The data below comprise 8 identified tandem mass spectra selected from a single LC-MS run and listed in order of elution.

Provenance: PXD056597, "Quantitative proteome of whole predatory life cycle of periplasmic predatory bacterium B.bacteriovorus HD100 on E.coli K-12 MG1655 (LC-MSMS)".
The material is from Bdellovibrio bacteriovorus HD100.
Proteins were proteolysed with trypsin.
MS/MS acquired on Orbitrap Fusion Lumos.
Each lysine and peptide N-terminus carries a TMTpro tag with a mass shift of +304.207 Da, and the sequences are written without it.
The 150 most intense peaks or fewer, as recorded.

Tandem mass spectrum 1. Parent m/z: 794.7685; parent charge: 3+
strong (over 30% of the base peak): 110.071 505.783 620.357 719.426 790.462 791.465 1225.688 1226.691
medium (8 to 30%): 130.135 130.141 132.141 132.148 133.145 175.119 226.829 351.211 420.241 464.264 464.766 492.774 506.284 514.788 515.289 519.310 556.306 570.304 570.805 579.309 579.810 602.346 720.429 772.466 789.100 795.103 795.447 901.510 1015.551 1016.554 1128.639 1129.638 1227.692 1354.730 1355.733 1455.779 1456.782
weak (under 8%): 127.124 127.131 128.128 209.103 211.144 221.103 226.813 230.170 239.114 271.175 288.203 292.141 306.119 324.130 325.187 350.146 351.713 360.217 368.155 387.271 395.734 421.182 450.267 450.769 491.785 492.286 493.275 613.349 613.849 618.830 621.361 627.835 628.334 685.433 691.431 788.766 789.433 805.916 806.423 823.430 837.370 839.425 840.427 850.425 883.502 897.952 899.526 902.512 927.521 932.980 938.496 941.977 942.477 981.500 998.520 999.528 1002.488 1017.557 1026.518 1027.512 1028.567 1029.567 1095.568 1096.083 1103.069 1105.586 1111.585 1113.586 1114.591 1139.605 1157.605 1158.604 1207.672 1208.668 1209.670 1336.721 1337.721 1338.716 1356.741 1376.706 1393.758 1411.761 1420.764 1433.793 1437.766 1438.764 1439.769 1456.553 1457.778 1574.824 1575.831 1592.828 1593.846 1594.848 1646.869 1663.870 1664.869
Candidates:
  DVTVAHTEPLNESNALVLR | 99%
Protein: Outer membrane receptor for transport of vitamin B12, E colicins, and bacteriophage BF23 (btuB, Q6MHH3) | Order not shown by the fragments: N14-A15
Peak assignments:
1225.688: y11
790.462: b5
1226.691: y11 isotope
110.071: immonium H
719.426: b4
505.783: b7-H2O++
791.465: b5 isotope
620.357: b3
464.264: b6++
514.788: b7++
789.100: prec-NH3+++
1455.779: y13
1015.551: y9
570.304: b8-H2O++
1456.782: y13 isotope
1354.730: y12
579.309: b8++
506.284: b7-H2O++ isotope
1355.733: y12 isotope
772.466: y7
570.805: b8-H2O++ isotope
1016.554: y9 isotope
515.289: b7++ isotope
420.241: b1
579.810: b8++ isotope
1227.692: y11 2nd isotope
901.510: y8
1128.639: y10
720.429: b4 isotope
556.306: y10-NH3++
133.145: reporter ion
132.141: reporter ion
464.766: b6++ isotope
602.346: b3-H2O
130.135: reporter ion
519.310: b2
175.119: y1
132.148: reporter ion
1129.638: y10 isotope
130.141: reporter ion
788.766: prec-H2O+++
128.128: reporter ion
789.433: prec-NH3+++ isotope
691.431: a4
613.349: y11++
127.131: reporter ion
127.124: reporter ion
1208.668: y11-NH3
239.114: int HT
627.835: b9++
927.521: b6
902.512: y8 isotope
1664.869: y15 isotope
1592.828: y14
1139.605: b8-H2O
621.361: b3 isotope
613.849: y11++ isotope
1457.778: y13 2nd isotope
288.203: y2
209.103: int AH
1336.721: y12-H2O
941.977: b15++
685.433: y6
1663.870: y15
942.477: b15++ isotope
1157.605: b8
1337.721: y12-H2O isotope
618.830: b9-H2O++
1438.764: y13-NH3
221.103: int HT-H2O
628.334: b9++ isotope
1158.604: b8 isotope
1437.766: y13-H2O
387.271: y3
325.187: int PLN
368.155: int HTE
350.146: int HTE-H2O
1209.670: y11-NH3 isotope
1356.741: y12 2nd isotope
1207.672: y11-H2O
998.520: b16++
211.144: int PL
897.952: b14-NH3++
1575.831: y14-H2O isotope
1338.716: y12-H2O 2nd isotope
899.526: a6
271.175: y2-NH3
1017.557: y9 2nd isotope
883.502: y8-H2O
805.916: b12++
823.430: y15-H2O++
1574.824: y14-H2O
1439.769: y13-NH3 isotope
1028.567: b7
1029.567: b7 isotope

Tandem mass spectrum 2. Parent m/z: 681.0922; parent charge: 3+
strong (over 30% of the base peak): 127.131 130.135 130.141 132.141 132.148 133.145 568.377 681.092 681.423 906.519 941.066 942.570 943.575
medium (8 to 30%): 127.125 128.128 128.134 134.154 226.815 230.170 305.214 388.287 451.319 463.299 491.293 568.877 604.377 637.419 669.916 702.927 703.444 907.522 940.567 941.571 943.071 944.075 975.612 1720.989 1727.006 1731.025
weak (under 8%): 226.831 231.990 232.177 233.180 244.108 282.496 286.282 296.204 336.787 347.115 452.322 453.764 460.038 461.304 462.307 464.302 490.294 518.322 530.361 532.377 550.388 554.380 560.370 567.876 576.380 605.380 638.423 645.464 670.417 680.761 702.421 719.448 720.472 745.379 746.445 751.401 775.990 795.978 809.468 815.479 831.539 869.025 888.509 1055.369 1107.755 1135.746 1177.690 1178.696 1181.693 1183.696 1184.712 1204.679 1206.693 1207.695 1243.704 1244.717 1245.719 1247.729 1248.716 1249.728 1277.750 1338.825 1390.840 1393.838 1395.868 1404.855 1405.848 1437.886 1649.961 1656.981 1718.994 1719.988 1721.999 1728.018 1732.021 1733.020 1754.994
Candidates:
  WLVKPGDSVK | 99%
Protein: Dihydrolipoamide acetyltransferase component of pyruvate dehydrogenase complex (pdhC, Q6MPR6) | Order not shown by the fragments: G6-D7
Peak assignments:
681.092: prec+++
906.519: y6
132.141: reporter ion
130.135: reporter ion
130.141: reporter ion
132.148: reporter ion
133.145: reporter ion
681.423: prec+++ isotope
127.131: reporter ion
568.377: b4++
128.128: reporter ion
127.125: reporter ion
128.134: reporter ion
703.444: b3
134.154: reporter ion
491.293: b1
637.419: y3
451.319: y1
604.377: b2
702.927: b7++
907.522: y6 isotope
305.214: cleaved tag
463.299: a1
669.916: y7++
568.877: b4++ isotope
775.990: y9++
670.417: y7++ isotope
1135.746: b4
795.978: b9++
746.445: b8++
719.448: y8++
809.468: y5
550.388: y2
638.423: y3 isotope
888.509: y6-H2O
645.464: int LVK
1338.825: y7
452.322: y1 isotope
605.380: b2 isotope
532.377: y2-H2O
576.380: a2
1404.855: b7
530.361: int KP
1107.755: a4
1437.886: y8
453.764: y6++
1405.848: b7 isotope
464.302: a1 isotope

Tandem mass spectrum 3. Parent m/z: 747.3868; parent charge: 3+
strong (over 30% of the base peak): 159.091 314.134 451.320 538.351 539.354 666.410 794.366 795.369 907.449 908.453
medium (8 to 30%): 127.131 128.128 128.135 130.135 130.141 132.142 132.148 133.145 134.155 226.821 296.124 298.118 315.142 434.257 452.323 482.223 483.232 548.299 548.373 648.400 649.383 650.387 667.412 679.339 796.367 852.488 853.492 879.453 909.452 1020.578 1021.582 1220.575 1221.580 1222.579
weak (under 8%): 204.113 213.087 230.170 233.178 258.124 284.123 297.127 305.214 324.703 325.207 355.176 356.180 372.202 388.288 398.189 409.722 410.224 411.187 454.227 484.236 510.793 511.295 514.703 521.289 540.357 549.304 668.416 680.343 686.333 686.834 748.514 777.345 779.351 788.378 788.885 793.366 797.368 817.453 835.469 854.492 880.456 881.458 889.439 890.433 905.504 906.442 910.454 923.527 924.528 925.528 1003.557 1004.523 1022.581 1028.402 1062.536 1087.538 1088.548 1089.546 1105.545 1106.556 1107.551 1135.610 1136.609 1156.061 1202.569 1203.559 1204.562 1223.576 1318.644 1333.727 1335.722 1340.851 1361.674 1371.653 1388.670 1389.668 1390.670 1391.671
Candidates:
  ENMDLPTDPAWQSK | 99%
Protein: Glutamate--tRNA ligase (gltX, Q6MKR6) | Order not shown by the fragments: P6-T7
Peak assignments:
794.366: b4
538.351: y2
907.449: b5
908.453: b5 isotope
795.369: b4 isotope
666.410: y3
451.320: y1
159.091: immonium W
539.354: y2 isotope
314.134: int PTD
133.145: reporter ion
796.367: b4 2nd isotope
649.383: y3-NH3
909.452: b5 2nd isotope
130.141: reporter ion
667.412: y3 isotope
132.148: reporter ion
130.135: reporter ion
132.142: reporter ion
1221.580: b8 isotope
852.488: y4
296.124: int PTD-H2O
128.135: reporter ion
128.128: reporter ion
1220.575: b8
127.131: reporter ion
548.299: b2
853.492: y4 isotope
1222.579: b8 2nd isotope
650.387: y3-NH3 isotope
134.155: reporter ion
434.257: b1
452.323: y1 isotope
1020.578: y6
482.223: int PTDPA
679.339: b3
483.232: int PAWQ
648.400: y3-H2O
879.453: a5
511.295: y6++ isotope
355.176: int PAW
510.793: y6++
880.456: a5 isotope
284.123: int DPA
305.214: cleaved tag
324.703: y3-H2O++
540.357: y2 2nd isotope
668.416: y3 2nd isotope
297.127: int PTD-H2O isotope
924.528: y5 isotope
549.304: b2 isotope
680.343: b3 isotope
1106.556: b7 isotope
923.527: y5
1105.545: b7
854.492: y4 2nd isotope
797.368: b4 3rd isotope
1203.559: b8-NH3
1388.670: b10
411.187: int PTDP
258.124: int AW
213.087: int DP
325.207: y3-H2O++ isotope
484.236: int PAWQ isotope
1107.551: b7 2nd isotope
356.180: int PAW isotope
910.454: b5 3rd isotope
777.345: b4-NH3
1223.576: b8 3rd isotope
881.458: a5 2nd isotope
1204.562: b8-NH3 isotope
1202.569: b8-H2O
889.439: b5-H2O
1003.557: y6-NH3
835.469: y4-NH3
1088.548: b7-H2O isotope
925.528: y5 2nd isotope
1136.609: y7 isotope
1087.538: b7-H2O
1135.610: y7
1089.546: b7-H2O 2nd isotope

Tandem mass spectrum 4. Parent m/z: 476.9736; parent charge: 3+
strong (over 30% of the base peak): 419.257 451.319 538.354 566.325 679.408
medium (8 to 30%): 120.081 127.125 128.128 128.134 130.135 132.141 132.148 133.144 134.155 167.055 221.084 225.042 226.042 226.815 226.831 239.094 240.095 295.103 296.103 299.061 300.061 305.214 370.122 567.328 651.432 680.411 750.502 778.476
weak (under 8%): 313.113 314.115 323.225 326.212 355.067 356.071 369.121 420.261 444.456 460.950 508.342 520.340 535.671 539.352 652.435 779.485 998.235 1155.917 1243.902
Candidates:
  NFIVLSK | 99%
Protein: Type II secretion system protein GspH (Bd1590, Q6MMN6) | Order not shown by the fragments: none
Peak assignments:
566.325: b2
538.354: y2
679.408: b3
419.257: b1
451.319: y1
651.432: y3
778.476: b4
132.148: reporter ion
132.141: reporter ion
567.328: b2 isotope
750.502: y4
120.081: immonium F
128.128: reporter ion
133.144: reporter ion
680.411: b3 isotope
130.135: reporter ion
134.155: reporter ion
305.214: cleaved tag
127.125: reporter ion
128.134: reporter ion
539.352: y2 isotope
652.435: y3 isotope
420.261: b1 isotope
779.485: b4 isotope
520.340: y2-H2O

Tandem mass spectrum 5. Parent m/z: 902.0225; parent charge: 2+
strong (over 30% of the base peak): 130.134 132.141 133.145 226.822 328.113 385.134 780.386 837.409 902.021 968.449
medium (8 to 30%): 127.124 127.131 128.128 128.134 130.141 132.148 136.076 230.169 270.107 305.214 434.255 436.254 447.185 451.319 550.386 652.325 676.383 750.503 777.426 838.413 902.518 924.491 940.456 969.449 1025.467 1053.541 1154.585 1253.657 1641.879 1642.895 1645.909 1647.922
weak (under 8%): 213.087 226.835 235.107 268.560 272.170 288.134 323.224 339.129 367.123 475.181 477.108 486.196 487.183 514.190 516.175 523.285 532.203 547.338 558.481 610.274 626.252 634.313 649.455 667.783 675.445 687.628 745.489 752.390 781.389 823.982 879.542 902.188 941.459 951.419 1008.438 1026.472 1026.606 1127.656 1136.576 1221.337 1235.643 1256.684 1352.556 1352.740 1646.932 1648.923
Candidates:
  ELETFETVVK | 99%
Protein: Oligoribonuclease (Bd1346, Q6MNB4) | Order not shown by the fragments: none
Peak assignments:
902.021: prec++
132.141: reporter ion
133.145: reporter ion
130.134: reporter ion
127.124: reporter ion
130.141: reporter ion
451.319: y1
128.128: reporter ion
128.134: reporter ion
132.148: reporter ion
434.255: b1
127.131: reporter ion
902.518: prec++ isotope
676.383: b3
1053.541: b6
550.386: y2
305.214: cleaved tag
1154.585: b7
750.503: y4
777.426: b4
1253.657: b8
924.491: b5
547.338: b2
1235.643: b8-H2O
1352.740: b9
1127.656: y7
879.542: y5
1026.606: y6
1256.684: y8
1136.576: b7-H2O
649.455: y3

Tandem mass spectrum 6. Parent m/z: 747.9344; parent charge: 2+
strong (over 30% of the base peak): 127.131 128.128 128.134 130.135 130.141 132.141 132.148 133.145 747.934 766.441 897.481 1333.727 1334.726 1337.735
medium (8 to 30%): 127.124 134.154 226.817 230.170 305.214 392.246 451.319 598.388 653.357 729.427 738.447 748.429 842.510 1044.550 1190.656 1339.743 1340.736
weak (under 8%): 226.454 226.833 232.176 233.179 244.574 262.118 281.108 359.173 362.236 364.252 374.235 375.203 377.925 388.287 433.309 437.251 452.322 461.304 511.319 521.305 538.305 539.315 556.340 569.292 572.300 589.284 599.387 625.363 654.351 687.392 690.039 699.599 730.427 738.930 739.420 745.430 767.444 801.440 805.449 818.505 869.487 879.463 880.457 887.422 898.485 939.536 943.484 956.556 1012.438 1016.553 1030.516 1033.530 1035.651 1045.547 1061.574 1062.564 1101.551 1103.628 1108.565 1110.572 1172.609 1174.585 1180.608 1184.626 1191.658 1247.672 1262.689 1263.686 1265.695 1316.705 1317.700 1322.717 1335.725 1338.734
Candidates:
  SFNLMFK | 99%
Protein: Glycine--tRNA ligase (glyQS, Q6MNT9) | Order not shown by the fragments: none
Peak assignments:
747.934: prec++
132.141: reporter ion
133.145: reporter ion
132.148: reporter ion
130.141: reporter ion
130.135: reporter ion
766.441: b4
128.128: reporter ion
127.131: reporter ion
897.481: b5
128.134: reporter ion
127.124: reporter ion
653.357: b3
598.388: y2
729.427: y3
451.319: y1
134.154: reporter ion
392.246: b1
1044.550: b6
748.429: prec++ isotope
738.447: a4
842.510: y4
305.214: cleaved tag
539.315: b2
956.556: y5
1103.628: y6
739.420: prec-NH3++
1016.553: a6
767.444: b4 isotope
898.485: b5 isotope
364.252: a1
625.363: a3
869.487: a5
511.319: a2
738.930: prec-H2O++
1045.547: b6 isotope
730.427: y3 isotope
599.387: y2 isotope
375.203: int FNL
521.305: b2-H2O
262.118: int FN
939.536: y5-NH3
433.309: y1-H2O
880.457: b5-NH3
879.463: b5-H2O
359.173: int NLM
452.322: y1 isotope

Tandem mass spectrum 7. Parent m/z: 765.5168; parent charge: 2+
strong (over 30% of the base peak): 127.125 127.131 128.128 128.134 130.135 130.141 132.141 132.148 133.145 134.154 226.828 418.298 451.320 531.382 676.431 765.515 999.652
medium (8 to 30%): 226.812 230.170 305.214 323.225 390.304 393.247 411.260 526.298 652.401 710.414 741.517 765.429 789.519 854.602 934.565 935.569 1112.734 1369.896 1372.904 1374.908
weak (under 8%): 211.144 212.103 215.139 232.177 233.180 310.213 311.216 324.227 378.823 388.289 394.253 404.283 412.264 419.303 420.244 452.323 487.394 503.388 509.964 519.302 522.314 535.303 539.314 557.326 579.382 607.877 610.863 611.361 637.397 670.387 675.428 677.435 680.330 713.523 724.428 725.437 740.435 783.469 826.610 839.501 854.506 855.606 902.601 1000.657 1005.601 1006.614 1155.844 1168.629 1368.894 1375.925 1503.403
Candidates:
  ILPLLPQK | 99%
Protein: DEAD-box ATP-dependent RNA helicase RhpA (rhlE, Q6MR64) | Order not shown by the fragments: none
Peak assignments:
676.431: y3
418.298: b1
531.382: b2
451.320: y1
130.141: reporter ion
130.135: reporter ion
128.128: reporter ion
765.515: prec++
128.134: reporter ion
127.131: reporter ion
134.154: reporter ion
127.125: reporter ion
133.145: reporter ion
132.148: reporter ion
999.652: y6
132.141: reporter ion
854.602: b5
741.517: b4
390.304: a1
305.214: cleaved tag
789.519: y4
1112.734: y7
324.227: int LPL
713.523: a4
826.610: a5
677.435: y3 isotope
503.388: a2
452.323: y1 isotope
579.382: y2
419.303: b1 isotope
855.606: b5 isotope
211.144: int LP
1000.657: y6 isotope
902.601: y5

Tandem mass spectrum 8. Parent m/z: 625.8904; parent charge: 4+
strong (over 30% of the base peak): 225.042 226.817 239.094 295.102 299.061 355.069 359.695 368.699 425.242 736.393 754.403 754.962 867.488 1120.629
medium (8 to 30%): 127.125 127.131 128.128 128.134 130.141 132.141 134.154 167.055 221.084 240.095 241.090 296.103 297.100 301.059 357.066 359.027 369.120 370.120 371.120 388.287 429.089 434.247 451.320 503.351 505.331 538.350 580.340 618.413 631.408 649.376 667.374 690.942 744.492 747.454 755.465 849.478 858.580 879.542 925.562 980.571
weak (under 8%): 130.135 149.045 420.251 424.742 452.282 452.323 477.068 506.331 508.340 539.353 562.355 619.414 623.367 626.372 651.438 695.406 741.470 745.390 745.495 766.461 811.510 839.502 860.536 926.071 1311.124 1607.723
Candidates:
  SILEISKEILDLSK | 90%
Protein: Dihydrolipoamide acetyltransferase component of pyruvate dehydrogenase complex (pdhC, Q6MPR6) | Order not shown by the fragments: S1-I2, S6-E8
Peak assignments:
754.962: b8++
747.454: b4
538.350: y2
755.465: b8++ isotope
618.413: b3
451.320: y1
128.134: reporter ion
505.331: b2
925.562: b11++
134.154: reporter ion
132.141: reporter ion
127.125: reporter ion
128.128: reporter ion
879.542: y5
130.141: reporter ion
127.131: reporter ion
766.461: y4
619.414: b3 isotope
130.135: reporter ion
860.536: b5
651.438: y3
539.353: y2 isotope
811.510: b9++
926.071: b11++ isotope
506.331: b2 isotope
452.323: y1 isotope